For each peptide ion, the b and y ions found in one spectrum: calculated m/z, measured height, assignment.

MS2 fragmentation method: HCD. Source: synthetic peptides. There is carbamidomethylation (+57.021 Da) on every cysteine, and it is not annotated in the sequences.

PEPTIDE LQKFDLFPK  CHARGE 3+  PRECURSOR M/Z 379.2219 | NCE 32
122.586(41) (y2++)
147.113(2305) (y1)
196.121(77) (y3++)
242.150(551) (b2)
244.166(10000) (y2)
316.674(169) (b5++)
370.245(40) (b3)
391.234(1213) (y3)
447.758(189) (y7++)
504.318(306) (y4)
511.787(40) (y8++)
517.313(185) (b4)
619.345(546) (y5)
632.340(407) (b5)
745.424(165) (b6)
766.413(745) (y6)
894.508(85) (y7)

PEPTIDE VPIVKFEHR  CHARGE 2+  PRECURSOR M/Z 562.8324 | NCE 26
175.119(2751) (y1)
197.128(995) (b2)
310.213(1686) (b3)
312.178(2312) (y2)
409.281(744) (b4)
441.220(568) (y3)
513.298(10000) (y8++)
588.289(2239) (y4)
716.384(3381) (y5)
815.452(2277) (y6)
928.536(1990) (y7)

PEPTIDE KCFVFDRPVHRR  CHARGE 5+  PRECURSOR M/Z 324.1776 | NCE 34
166.114(234) (y2++)
175.119(8501) (y1)
234.643(466) (y3++)
274.172(3521) (y6+++)
284.177(257) (y4++)
289.133(1632) (b2)
312.514(2002) (y7+++)
331.220(303) (y2)
332.704(3403) (y5++)
361.537(10000) (y8+++)
394.560(1019) (y9+++)
410.754(358) (y6++)
436.201(2416) (b3)
468.268(802) (y7++)
535.270(135) (b4)
541.802(462) (y8++)
567.347(105) (y4)
664.400(222) (y5)

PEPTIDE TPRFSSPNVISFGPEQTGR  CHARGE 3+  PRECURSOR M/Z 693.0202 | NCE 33
175.119(452) (y1)
199.108(150) (b2)
232.140(393) (y2)
333.188(597) (y3)
344.175(1830) (y6++)
355.209(81) (b3)
372.685(801) (y7++)
387.201(987) (b7++)
444.222(3127) (b8++)
446.220(568) (y8++)
461.247(1516) (y4)
489.736(119) (y9++)
493.756(2952) (b9++)
502.277(140) (b4)
546.278(86) (y10++)
550.298(360) (b10++)
589.309(326) (b5)
590.289(961) (y5)
593.814(325) (b11++)
676.341(2351) (b6)
687.342(5410) (y6)
744.363(8599) (y7)
887.437(7300) (b8)
891.432(3896) (y8)
978.464(10000) (y9)
986.505(3882) (b9)
988.503(575) (y18++)
1091.548(2286) (y10)
1099.589(673) (b10)
1186.621(288) (b11)
1190.616(129) (y11)
1390.711(327) (b13)

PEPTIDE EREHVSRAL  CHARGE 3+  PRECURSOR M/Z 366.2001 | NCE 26
132.102(235) (y1)
203.139(166) (y2)
273.174(640) (y5++)
276.630(3179) (b4++)
286.151(276) (b2)
326.164(544) (b5++)
341.703(407) (y6++)
359.240(377) (y3)
369.680(204) (b6++)
406.225(234) (y7++)
415.194(864) (b3)
446.272(10000) (y4)
447.731(114) (b7++)
483.249(321) (b8++)
484.275(195) (y8++)
545.341(5444) (y5)
552.253(6040) (b4)

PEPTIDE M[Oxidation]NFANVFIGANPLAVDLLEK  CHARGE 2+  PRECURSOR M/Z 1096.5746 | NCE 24
147.113(315) (y1)
262.086(2423) (b2)
276.155(780) (y2)
389.239(786) (y3)
409.154(3757) (b3)
480.191(2083) (b4)
502.324(871) (y4)
594.234(1953) (b5)
617.350(2620) (y5)
620.351(31) (y12++)
676.893(21) (y13++)
693.302(7197) (b6)
716.419(1503) (y6)
750.427(80) (y14++)
787.456(1210) (y7)
840.371(1951) (b7)
900.540(151) (y8)
953.455(2423) (b8)
966.035(127) (y18++)
997.593(4001) (y9)
1010.476(473) (b9)
1081.514(732) (b10)
1111.636(2413) (y10)
1182.673(1559) (y11)
1195.556(699) (b11)
1239.694(10000) (y12)
1352.778(3806) (y13)
1405.693(127) (b13)
1476.730(155) (b14)
1499.847(6650) (y14)
1575.799(220) (b15)
1598.915(1166) (y15)
1690.826(58) (b16)
1712.958(1307) (y16)
1783.995(912) (y17)
1803.910(68) (b17)
1916.994(53) (b18)
1931.064(123) (y18)

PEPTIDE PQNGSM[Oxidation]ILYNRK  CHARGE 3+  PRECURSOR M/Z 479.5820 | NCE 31
147.113(3191) (y1)
226.119(1582) (b2)
290.664(748) (y4++)
303.214(268) (y2)
340.162(475) (b3)
347.206(1041) (y5++)
397.183(251) (b4)
403.748(337) (y6++)
417.257(1858) (y3)
477.266(187) (y7++)
484.215(795) (b5)
549.292(230) (y9++)
580.320(10000) (y4)
606.314(1439) (y10++)
631.250(2671) (b6)
670.343(900) (y11++)
693.404(6016) (y5)
744.334(1517) (b7)
806.488(1754) (y6)
953.524(230) (y7)

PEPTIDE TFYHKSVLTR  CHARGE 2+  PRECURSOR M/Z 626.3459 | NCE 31
175.119(1552) (y1)
249.123(3850) (b2)
389.251(347) (y3)
412.187(316) (b3)
420.756(7817) (y7++)
488.319(826) (y4)
502.288(7207) (y8++)
549.246(1237) (b4)
575.351(7720) (y5)
575.822(1216) (y9++)
677.341(1587) (b5)
703.446(10000) (y6)
840.505(6343) (y7)
1003.568(4023) (y8)

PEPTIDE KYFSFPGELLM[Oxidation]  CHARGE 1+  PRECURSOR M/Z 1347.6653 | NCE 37
166.053(8755) (y1)
279.137(10000) (y2)
292.166(3694) (b2)
392.221(1815) (y3)
439.234(6646) (b3)
526.266(2952) (b4)
673.334(7515) (b5)
675.338(8193) (y6)
956.451(3530) (b8)
1069.535(1877) (b9)

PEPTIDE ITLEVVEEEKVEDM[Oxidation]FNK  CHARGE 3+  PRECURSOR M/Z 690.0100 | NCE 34
147.113(4338) (y1)
215.139(10000) (b2)
261.156(2345) (y2)
513.750(431) (y8++)
555.260(2478) (y4)
642.792(323) (y10++)
670.286(1047) (y5)
707.314(1361) (y11++)
756.848(2111) (y12++)
799.329(2261) (y6)
806.382(2004) (y13++)
870.903(1615) (y14++)
898.398(2230) (y7)
977.969(1256) (y16++)
1026.492(1672) (y8)
1155.535(1117) (y9)
1284.578(1359) (y10)
1413.620(1748) (y11)
1512.689(836) (y12)

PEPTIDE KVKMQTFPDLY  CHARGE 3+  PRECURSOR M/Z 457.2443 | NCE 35
182.081(10000) (y1)
228.171(353) (b2)
295.165(361) (y2)
356.266(211) (b3)
358.710(216) (b6++)
432.244(1033) (b7++)
480.770(134) (b8++)
487.306(111) (b4)
538.284(1236) (b9++)
594.826(33) (b10++)
615.365(298) (b5)
716.412(397) (b6)
863.481(873) (b7)
1075.560(487) (b9)

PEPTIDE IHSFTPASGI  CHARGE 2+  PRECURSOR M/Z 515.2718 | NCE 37
132.102(9194) (y1)
189.123(8784) (y2)
251.150(10000) (b2)
276.155(1964) (y3)
293.653(421) (b5++)
338.182(3931) (b3)
342.179(429) (b6++)
347.193(216) (y4)
421.214(286) (b8++)
444.245(1337) (y5)
449.725(239) (b9++)
485.251(1183) (b4)
545.293(113) (y6)
586.298(6880) (b5)
683.351(355) (b6)
754.388(980) (b7)
779.393(160) (y8)
898.442(410) (b9)

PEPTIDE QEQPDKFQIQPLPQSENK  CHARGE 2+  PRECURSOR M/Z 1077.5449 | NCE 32
147.113(452) (y1)
258.108(1157) (b2)
261.156(1549) (y2)
386.167(1157) (b3)
390.198(446) (y3)
477.230(2084) (y4)
605.289(300) (y5)
702.342(10000) (y6)
778.925(341) (y13++)
815.426(688) (y7)
873.410(302) (b7)
884.965(851) (y15++)
912.479(6113) (y8)
948.994(393) (y16++)
1001.469(513) (b8)
1013.516(457) (y17++)
1040.537(670) (y9)
1114.553(959) (b9)
1153.621(1309) (y10)
1242.611(557) (b10)
1281.680(789) (y11)
1428.748(1273) (y12)
1452.748(860) (b12)
1556.843(392) (y13)
1768.923(1096) (y15)

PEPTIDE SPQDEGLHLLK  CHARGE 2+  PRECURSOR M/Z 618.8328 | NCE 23
147.113(2795) (y1)
185.092(2198) (b2)
260.197(2566) (y2)
373.281(1621) (y3)
428.178(2571) (b4)
489.238(530) (b9++)
510.340(2024) (y4)
526.790(7417) (y9++)
545.780(1837) (b10++)
557.220(2179) (b5)
575.317(10000) (y10++)
623.424(398) (y5)
680.445(2642) (y6)
727.326(370) (b7)
809.488(2625) (y7)
864.385(1616) (b8)
924.515(5342) (y8)
977.469(3020) (b9)
1052.573(4150) (y9)
1090.553(3120) (b10)